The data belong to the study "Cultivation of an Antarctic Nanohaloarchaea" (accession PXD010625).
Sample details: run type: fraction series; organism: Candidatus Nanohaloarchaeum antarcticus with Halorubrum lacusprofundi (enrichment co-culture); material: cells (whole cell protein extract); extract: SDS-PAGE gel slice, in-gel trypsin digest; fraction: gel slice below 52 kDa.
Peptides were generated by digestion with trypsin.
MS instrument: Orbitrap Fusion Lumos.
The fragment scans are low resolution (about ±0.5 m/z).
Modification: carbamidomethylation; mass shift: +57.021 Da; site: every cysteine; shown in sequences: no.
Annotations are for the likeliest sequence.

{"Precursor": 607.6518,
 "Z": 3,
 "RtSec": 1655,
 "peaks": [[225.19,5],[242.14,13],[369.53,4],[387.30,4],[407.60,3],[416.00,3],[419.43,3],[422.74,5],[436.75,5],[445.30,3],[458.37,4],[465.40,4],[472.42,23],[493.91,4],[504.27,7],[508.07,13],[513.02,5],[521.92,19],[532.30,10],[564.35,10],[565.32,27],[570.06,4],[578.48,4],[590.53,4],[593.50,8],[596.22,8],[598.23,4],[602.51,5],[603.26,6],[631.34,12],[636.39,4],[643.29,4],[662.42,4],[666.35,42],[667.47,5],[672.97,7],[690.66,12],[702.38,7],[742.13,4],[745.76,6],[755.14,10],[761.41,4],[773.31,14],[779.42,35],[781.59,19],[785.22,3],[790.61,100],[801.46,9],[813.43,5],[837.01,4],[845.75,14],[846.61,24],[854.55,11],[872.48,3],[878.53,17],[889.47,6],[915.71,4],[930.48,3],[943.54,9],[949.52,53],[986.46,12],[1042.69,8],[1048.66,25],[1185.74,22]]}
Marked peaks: 565.32 = y5 | 666.35 = y6 +T | 779.42 = y7 +L | 878.53 = y8 +V | 949.52 = y9 +A | 1048.66 = y10 +V | 1185.74 = y11 +H | 593.50 = y11++ | 690.66 = y13++ +GH | 755.14 = y14++ +E | 790.61 = y15++ +A | 854.55 = y16++ +Q | 242.14 = b2 +LQ | 636.39 = b6 | 773.31 = b7 +H | 387.30 = b7++ | 872.48 = b8 +V | 436.75 = b8++ | 943.54 = b9 +A | 472.42 = b9++ | 1042.69 = b10 +V | 521.92 = b10++ | 578.48 = b11++ +L | 761.41 = y7-H2O | 781.59 = y15-H2O++ | 225.19 = b2-NH3 | 667.47 = y6 isotope
Putative peptide: LQAEGHHVAVLTGGFER [near certain]
Mods: none
Monoisotopic mass: 1819.9329 Da
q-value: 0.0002
Order taken from the database: G5-H6, G13-R17